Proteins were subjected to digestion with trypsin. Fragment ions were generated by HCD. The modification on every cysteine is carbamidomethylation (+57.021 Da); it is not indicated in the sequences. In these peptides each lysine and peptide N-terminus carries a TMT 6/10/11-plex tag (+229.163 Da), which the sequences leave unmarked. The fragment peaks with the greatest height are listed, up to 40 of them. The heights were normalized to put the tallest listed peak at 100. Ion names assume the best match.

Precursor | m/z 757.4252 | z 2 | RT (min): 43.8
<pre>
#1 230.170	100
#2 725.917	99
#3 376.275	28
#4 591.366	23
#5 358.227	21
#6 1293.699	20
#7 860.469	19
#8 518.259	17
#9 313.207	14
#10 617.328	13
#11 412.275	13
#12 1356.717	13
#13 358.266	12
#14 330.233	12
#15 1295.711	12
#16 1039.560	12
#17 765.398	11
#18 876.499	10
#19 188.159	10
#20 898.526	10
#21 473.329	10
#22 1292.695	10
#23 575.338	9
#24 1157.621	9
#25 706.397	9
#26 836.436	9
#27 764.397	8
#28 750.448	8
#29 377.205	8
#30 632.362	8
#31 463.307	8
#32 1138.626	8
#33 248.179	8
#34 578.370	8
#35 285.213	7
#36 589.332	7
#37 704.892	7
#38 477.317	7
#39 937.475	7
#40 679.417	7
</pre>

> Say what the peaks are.
y1 at 376.275 | y3 at 578.370 | y4 at 679.417 | y5 at 750.448 | b1 at 358.227 | b2 at 518.259 | b3 at 617.328 | b4 at 764.397 | y1-18 at 358.266 | a1 at 330.233 | a3 at 589.332 | intact tag at 230.170

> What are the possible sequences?
1) QCVFATTTK: 99%

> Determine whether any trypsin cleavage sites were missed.
The peptide contains none.

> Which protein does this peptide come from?
Metal-response element-binding transcription factor 2 (MTF2, Q9Y483, Homo sapiens), residues 153 to 161 (other genes whose proteins hold it: 1).

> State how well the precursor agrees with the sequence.
theoretical_mz=757.4261; error=-1.2 ppm.